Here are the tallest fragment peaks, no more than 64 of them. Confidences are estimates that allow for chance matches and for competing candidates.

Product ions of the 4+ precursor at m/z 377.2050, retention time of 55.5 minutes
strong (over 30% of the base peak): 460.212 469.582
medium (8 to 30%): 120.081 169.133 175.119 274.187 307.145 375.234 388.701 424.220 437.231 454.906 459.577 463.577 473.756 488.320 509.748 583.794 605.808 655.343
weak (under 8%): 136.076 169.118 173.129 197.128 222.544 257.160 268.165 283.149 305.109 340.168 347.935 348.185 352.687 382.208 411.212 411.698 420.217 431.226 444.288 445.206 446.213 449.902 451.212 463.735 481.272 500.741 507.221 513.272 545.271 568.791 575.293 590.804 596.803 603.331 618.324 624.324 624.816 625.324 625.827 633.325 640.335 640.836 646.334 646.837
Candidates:
1. VPVANVSVVDLTVR with a calcium ion in place of two protons (+37.947 Da); the site is not settled (fairly high, 90%)
Source protein: Glyceraldehyde-3-phosphate dehydrogenase (PSYICH_LOCUS6819, A0A9P0CV10) | Protein positions: 232-245 | Organism: Psylliodes chrysocephalus
Matched peaks: 169.13 [a2]; 175.12 [y1]; 197.13 [b2]; 257.16 [y2-NH3]; 268.17 [PVA internal]; 274.19 [y2]; 375.23 [y3]; 382.21 [PVAN internal]; 411.21 [y7-H2O++]; 420.22 [y7++]; 463.74 [y8++]; 481.27 [b5]; 488.32 [y4]; 513.27 [y9++]; 596.80 [y11-H2O++]; 605.81 [y11++]; 646.33 [y12-H2O++]; 646.84 [y12-NH3++]; 655.34 [y12++]

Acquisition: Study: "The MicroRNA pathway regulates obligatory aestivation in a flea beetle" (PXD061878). Taxonomy: Psylliodes chrysocephalus. Experimental condition: material: whole body, adult females (pool of 4). Proteins were proteolysed with trypsin. Mass spectrometer Q Exactive, fragmentation HCD.